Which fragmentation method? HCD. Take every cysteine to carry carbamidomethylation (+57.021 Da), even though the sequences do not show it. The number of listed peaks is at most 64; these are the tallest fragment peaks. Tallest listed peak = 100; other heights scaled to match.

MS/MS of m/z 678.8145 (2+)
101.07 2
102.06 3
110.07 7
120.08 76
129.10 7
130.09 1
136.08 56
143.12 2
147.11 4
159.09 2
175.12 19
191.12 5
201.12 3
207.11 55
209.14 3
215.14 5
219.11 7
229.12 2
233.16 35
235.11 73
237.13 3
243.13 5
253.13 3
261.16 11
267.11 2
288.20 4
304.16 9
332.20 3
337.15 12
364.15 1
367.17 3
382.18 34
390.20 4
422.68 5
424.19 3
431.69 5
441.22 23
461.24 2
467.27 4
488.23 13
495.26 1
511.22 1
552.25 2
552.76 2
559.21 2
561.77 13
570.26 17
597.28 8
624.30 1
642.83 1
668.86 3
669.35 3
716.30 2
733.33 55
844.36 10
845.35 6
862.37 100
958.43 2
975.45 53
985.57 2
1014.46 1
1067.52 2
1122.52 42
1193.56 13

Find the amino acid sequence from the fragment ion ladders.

Precursor record: m/z 678.8145 | charge 2+ | neutral mass 1355.614 Da.

With water plus a proton (19.018) as the starting point, the y ladder from the C-terminus reads:
y1 175.12: +156.10 = R
y2 304.16: +129.04 = E
y3 441.22: +137.06 = H
y4 570.26: +129.04 = E
y5 733.33: +163.07 = Y
y6 862.37: +129.04 = E
y7 975.45: +113.08 = L/I
y8 1122.52: +147.07 = F
y9 1193.56: +71.04 = A
From the last y ion to the intact peptide (MH+): 163.06 = Y

b ladder, read from the N-terminal end, beginning with a proton (1.007):
b2 235.11: +234.10 = a gap, perhaps A + Y, or F + S, or H + P
b3 382.18: +147.07 = F
b4 495.26: +113.08 = L/I
b5 624.30: +129.04 = E

The matching sequence is YAFIEYEHER, which has a calculated mass of 1355.615 Da. Caveat: nothing in these steps tells L from I.

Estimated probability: 99%
Peak identities:
- imm E, 102.06
- imm H, 110.07
- imm F, 120.08
- imm Y, 136.08
- y1, 175.12
- int AF-28, 191.12
- a2, 207.11
- int IE-28, 215.14
- int AF, 219.11
- int FI-28, 233.16
- b2, 235.11
- int IE, 243.13
- int FI, 261.16
- int EH, 267.11
- y2, 304.16
- int AFI, 332.20
- y5(2+), 367.17
- b3, 382.18
- int FIE, 390.20
- y6-18(2+), 422.68
- y3-17, 424.19
- y6(2+), 431.69
- y3, 441.22
- int AFIE, 461.24
- a4, 467.27
- y7(2+), 488.23
- b4, 495.26
- y4-18, 552.25
- y8-18(2+), 552.76
- int EYEH, 559.21
- y8(2+), 561.77
- y4, 570.26
- y9(2+), 597.28
- b5, 624.30
- y5-17, 716.30
- y5, 733.33
- y6-18, 844.36
- y6-17, 845.35
- y6, 862.37
- y7-17, 958.43
- y7, 975.45
- y8, 1122.52
- y9, 1193.56